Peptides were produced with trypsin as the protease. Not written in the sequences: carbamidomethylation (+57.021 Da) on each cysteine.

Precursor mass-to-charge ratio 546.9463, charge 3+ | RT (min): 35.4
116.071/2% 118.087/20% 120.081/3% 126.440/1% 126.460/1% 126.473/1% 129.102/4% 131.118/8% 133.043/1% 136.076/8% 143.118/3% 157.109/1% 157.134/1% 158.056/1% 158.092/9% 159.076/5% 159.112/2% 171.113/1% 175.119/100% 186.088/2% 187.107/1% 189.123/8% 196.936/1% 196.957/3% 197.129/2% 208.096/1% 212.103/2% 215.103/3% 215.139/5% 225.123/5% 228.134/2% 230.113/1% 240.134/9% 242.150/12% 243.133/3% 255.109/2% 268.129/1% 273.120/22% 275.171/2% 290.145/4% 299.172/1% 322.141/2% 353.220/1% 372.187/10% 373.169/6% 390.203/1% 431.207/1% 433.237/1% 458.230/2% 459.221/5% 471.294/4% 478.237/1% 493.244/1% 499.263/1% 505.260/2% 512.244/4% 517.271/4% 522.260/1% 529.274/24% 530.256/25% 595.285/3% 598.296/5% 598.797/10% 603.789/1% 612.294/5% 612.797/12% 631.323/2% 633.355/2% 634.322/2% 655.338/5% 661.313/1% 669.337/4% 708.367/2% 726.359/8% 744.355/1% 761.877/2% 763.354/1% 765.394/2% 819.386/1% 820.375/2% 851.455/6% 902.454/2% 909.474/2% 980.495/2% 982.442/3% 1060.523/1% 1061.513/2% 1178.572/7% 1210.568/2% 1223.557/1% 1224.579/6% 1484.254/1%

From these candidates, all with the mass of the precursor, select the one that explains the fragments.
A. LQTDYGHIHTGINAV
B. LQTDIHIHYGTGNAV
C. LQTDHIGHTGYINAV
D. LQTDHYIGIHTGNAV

LQTDHIGHTGYINAV, listed as C. The b and y ion matches total 6 for A, 6 for B, 11 for C and 7 for D.

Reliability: 99%
Marked peaks:
  118.087 y1
  242.150 b2
  189.123 y2
  136.076 imm Y
  612.294 b11++
  225.123 b2-NH3
  595.285 b5
  902.454 b8
  765.394 b7
  708.367 b6
  458.230 b4
  603.789 b11-NH3++
  1223.557 b11
  171.113 y2-H2O
  1060.523 b10
  493.244 b9-H2O++